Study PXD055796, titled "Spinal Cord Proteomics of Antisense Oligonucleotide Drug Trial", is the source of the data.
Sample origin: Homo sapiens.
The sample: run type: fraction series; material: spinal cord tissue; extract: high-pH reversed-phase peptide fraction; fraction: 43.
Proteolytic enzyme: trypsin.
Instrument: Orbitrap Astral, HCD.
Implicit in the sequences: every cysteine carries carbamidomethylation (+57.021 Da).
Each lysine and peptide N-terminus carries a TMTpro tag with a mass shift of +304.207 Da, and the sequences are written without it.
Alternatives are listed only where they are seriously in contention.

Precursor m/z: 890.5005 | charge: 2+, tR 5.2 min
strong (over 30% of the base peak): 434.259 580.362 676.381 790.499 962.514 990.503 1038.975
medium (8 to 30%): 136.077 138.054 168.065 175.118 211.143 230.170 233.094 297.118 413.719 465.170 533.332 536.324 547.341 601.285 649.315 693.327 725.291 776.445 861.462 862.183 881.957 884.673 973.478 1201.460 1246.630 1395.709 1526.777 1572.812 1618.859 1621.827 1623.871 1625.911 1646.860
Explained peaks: y2 = 580.36 | y4 = 790.50 | b1 = 434.26 | b2 = 547.34 | b3 = 676.38 | b5 = 861.46 | b6 = 990.50 | b6-NH3 = 973.48 | a6 = 962.51
Putative peptide: ELEQGEPLEK, confident
Elemental formula: C66[13C]14H132N14[15N]4O26; Theoretical neutral mass: 1778.9911 Da; Mass error: -2.6 ppm; Bond coverage: 6 of 9; Protein's organism: Homo sapiens; Stretches of unproven order: Q4-G5, P7-L8, E9-K10